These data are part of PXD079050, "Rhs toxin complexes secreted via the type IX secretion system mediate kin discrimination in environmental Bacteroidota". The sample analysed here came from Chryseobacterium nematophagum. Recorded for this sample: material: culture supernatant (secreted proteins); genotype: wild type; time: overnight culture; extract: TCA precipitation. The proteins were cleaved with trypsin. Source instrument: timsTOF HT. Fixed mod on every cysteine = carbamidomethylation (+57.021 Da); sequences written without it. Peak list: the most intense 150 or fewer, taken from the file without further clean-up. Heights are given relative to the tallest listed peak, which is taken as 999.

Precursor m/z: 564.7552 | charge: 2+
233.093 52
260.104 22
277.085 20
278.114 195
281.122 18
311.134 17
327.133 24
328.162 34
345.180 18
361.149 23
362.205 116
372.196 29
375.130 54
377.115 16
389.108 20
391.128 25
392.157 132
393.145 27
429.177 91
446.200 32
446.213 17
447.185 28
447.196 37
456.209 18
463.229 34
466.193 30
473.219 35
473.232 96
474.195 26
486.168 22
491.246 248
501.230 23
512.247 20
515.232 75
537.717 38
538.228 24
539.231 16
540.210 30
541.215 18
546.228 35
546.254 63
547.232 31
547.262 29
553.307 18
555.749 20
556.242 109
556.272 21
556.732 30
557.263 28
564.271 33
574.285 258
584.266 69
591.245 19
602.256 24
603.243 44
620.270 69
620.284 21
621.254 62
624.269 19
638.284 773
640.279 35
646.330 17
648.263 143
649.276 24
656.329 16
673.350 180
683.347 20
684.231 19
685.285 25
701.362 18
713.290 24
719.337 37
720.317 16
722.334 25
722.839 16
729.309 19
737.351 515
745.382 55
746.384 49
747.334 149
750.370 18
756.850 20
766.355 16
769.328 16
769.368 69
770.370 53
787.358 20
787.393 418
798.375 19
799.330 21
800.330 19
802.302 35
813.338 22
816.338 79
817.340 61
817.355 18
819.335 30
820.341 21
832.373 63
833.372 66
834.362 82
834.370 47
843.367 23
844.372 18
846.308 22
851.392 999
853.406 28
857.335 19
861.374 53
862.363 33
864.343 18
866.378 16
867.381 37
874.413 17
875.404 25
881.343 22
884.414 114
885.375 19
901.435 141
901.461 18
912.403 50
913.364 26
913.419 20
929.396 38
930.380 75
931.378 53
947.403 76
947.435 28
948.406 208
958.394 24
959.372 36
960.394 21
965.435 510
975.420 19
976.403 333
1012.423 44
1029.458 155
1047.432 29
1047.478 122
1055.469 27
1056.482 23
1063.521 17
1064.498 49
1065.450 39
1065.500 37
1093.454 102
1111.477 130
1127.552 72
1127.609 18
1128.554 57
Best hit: YNNVM[Oxidation]ENTK
Posterior probability: 0.99
Could also be: none
Elemental formula: C46H73N13O18S; Calculated mass: 1127.4917 Da; Error: +3.7 ppm; Bond coverage: 7 of 8; From protein: Thiol-activated cytolysin (D1632_06860, A0A3M7LD21); Protein positions: 301-309; Observed mass: 1127.496 Da; Order taken from the database: T8-K9
Annotated peaks: 260.104 b2-H2O+ | 277.085 int(M[Oxidation]E) | 278.114 b2+ | 311.134 y5-NH3++ | 328.162 int(NNV) | 345.180 y3-NH3+ | 362.205 y3+ | 375.130 b3-NH3+ | 391.128 int(M[Oxidation]EN) | 392.157 b3+ | 473.219 b4-H2O+ | 473.232 y4-H2O+ | 474.195 b4-NH3+ | 491.246 y4+ | 555.749 prec-H2O++ | 556.242 prec-NH3++ | 574.285 y5-CH4SO+ | 620.270 y5-H2O+ | 621.254 y5-NH3+ | 638.284 y5+ | 673.350 y6-CH4SO+ | 719.337 y6-H2O+ | 720.317 y6-NH3+ | 737.351 y6+ | 787.393 y7-CH4SO+ | 834.362 y7-NH3+ | 851.392 y7+ | 881.343 b7+ | 901.435 y8-CH4SO+ | 947.435 y8-H2O+ | 948.406 y8-NH3+ | 965.435 y8+